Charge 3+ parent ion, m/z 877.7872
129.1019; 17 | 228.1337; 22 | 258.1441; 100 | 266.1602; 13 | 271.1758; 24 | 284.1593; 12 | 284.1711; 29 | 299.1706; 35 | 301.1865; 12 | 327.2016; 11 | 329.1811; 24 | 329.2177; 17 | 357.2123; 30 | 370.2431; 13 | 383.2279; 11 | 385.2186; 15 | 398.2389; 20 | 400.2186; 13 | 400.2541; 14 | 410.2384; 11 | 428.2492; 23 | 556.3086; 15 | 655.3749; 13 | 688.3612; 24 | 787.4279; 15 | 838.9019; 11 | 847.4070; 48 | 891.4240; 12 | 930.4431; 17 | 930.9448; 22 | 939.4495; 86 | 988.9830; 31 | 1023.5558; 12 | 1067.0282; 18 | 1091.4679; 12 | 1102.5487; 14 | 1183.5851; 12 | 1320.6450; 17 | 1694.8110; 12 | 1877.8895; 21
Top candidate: SGLVAAGVVPSPFEHC[+57.0215]HVVTTTTHK, 99%
Modified residues: carbamidomethylation on C16 | Calculated mass: 2630.3275 Da | Precursor mass error: +4.7 ppm | Matched intensity: 84% | Bond coverage: 15 of 24 | Source protein: Serine hydroxymethyltransferase, cytosolic (SHMT1, P34896) | Position in protein: 233-257 | Organism: Homo sapiens | Neutral mass: 2630.340 Da | Residues the ladder does not order: S1-L3, P10-S11, P12-E14, H17-V18, H24-K25
Peak assignments:
mz,ion
129.10,y1-H2O
228.13,AGV internal
258.14,b3
266.16,y2-H2O
284.16,VPS internal
284.17,y2
299.17,VAAG internal
327.20,AGVV internal
329.22,a4
357.21,b4
383.23,VVPS internal
385.22,y3
400.25,a5
410.24,b5-H2O
428.25,b5
556.31,b7
655.37,b8
688.36,y6
787.43,y7
838.90,y14-NH3^2
847.41,y14^2
930.44,y16-H2O^2
930.94,y16-NH3^2
939.45,y16^2
988.98,y17^2
1023.56,y9
1067.03,y19^2
1102.55,y20^2
1183.59,y10
1320.65,y11
1877.89,y16

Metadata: The sample was sourced from Homo sapiens. Conditions of this sample: clinical group: histologically normal; time: fetal; material: liver; extract: basic reversed-phase peptide fractionation; method: basic reversed-phase fractionation, LTQ Orbitrap Elite; fraction: 20. The experiment used HCD for fragmentation.